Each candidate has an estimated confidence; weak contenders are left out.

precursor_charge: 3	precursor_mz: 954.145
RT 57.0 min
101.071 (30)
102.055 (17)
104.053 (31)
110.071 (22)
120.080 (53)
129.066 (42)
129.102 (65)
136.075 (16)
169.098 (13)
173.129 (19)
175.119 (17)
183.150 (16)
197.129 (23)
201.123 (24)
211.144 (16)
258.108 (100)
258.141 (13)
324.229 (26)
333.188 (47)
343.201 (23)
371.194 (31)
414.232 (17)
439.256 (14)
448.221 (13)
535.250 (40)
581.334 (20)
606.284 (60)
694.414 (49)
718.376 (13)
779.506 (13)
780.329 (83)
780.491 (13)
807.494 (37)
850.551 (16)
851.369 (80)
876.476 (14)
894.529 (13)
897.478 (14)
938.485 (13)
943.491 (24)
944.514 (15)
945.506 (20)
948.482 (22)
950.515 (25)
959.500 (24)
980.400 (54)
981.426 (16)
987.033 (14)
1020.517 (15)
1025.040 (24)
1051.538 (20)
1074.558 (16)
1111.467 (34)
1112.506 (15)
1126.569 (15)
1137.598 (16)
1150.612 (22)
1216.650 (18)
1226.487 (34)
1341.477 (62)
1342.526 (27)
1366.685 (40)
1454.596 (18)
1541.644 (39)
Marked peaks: 175.119 = y_1 +R; 333.188 = y_3 +GT; 448.221 = y_4 +D; 535.250 = y_5 +S; 606.284 = y_6 +A; 780.329 = y_7 +C[+71.0371]; 851.369 = y_8 +A; 980.400 = y_9 +E; 1111.467 = y_10 +M; 1226.487 = y_11 +D; 1454.596 = y_13 +LD; 1541.644 = y_14 +S; 1366.685 = y_26++; 129.066 = b_2 +GA; 258.108 = b_3 +E; 371.194 = b_4 +L; 581.334 = b_6 +PL; 694.414 = b_7 +L; 807.494 = b_8 +I; 894.529 = b_9 +S; 101.071 = a_2; 343.201 = a_4; 779.506 = a_8; 948.482 = prec-NH3+++; 173.129 = int IS-CO; 183.150 = int LP-CO; 201.123 = int IS; 211.144 = int LP; 324.229 = int LPL; 102.055 = immonium E; 104.053 = immonium M
Assignment: GAELPLLISIAAAVSLDDMEAC[+71.0371]ASDGTR
Certainty: good, 90%
Calculated mass: 2859.3994 Da; Cleavages seen: 19 of 27; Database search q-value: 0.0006; Species: Akkermansia muciniphila; Neutral mass: 2859.413 Da

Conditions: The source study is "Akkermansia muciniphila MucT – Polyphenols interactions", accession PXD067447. The specimen is from Akkermansia muciniphila ATCC BAA-835. Recorded for this sample: strain: MucT (ATCC BAA-835); material: cells; medium: basal medium; treatment: vehicle control; time: 21 h. Proteins were cut into peptides with trypsin. The instrument in this experiment was Orbitrap Exploris 480; ions were fragmented by HCD.